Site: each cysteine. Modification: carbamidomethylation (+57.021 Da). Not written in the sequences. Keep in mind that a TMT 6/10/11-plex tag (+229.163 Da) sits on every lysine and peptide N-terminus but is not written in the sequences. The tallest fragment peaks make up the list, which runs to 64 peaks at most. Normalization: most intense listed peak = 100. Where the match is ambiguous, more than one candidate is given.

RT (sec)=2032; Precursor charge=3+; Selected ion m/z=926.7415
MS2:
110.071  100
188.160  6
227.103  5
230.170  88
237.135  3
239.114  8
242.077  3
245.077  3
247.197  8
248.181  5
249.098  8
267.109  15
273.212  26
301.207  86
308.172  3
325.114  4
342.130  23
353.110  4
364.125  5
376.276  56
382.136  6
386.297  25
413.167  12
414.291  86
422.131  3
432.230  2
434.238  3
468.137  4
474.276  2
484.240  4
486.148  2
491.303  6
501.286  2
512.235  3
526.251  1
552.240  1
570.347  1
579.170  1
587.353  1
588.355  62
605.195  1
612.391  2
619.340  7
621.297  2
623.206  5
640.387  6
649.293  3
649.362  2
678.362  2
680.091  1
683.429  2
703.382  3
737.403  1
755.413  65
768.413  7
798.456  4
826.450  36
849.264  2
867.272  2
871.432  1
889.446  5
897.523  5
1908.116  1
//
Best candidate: AIPEDAVHEDS[Phospho]GDEDGEDPDK
Match confidence: very high, 99%
Modifications: phosphorylation on S11 | Molecular formula: C106[13C]8H175N26[15N]2O50P | Calculated mass: 2777.1959 Da | Mass error: +2.5 ppm | Cleavages seen: 10 of 20 | Protein: Histone deacetylase 2 (HDAC2, Q92769) | Protein positions: 384-404 | Neutral mass: 2777.203 Da | Cleavage: one end was not made by the enzyme
Annotated peaks: 110.071 -> immonium H, 227.103 -> internal-PE, 230.170 -> cleaved tag, 237.135 -> internal-VH, 239.114 -> internal-HE-CO, 245.077 -> internal-ED, 249.098 -> internal-HE-H2O, 267.109 -> internal-HE, 273.212 -> a1, 301.207 -> b1, 308.172 -> internal-AVH, 342.130 -> internal-PED, 364.125 -> internal-HED-H2O, 376.276 -> y1, 382.136 -> internal-HED, 386.297 -> a2, 413.167 -> internal-PEDA, 414.291 -> b2, 474.276 -> y2-NH3, 491.303 -> y2, 512.235 -> internal-PEDAV, 570.347 -> y3-H2O, 588.355 -> y3, 612.391 -> a4, 640.387 -> b4, 649.293 -> internal-PEDAVH, 703.382 -> y4, 737.403 -> b5-H2O, 755.413 -> b5, 798.456 -> a6, 826.450 -> b6, 871.432 -> y6-H2O, 889.446 -> y6

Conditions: The biological material was derived from Homo sapiens. Sample conditions: strain: SGBS; material: preadipocyte cells; extract: TiO2-enriched phosphopeptides; multiplexed conditions: control and GPR146 knockdown, 3 replicates each. The enzyme used for digestion was trypsin. Fragmentation by HCD; spectra measured on Orbitrap Fusion Lumos.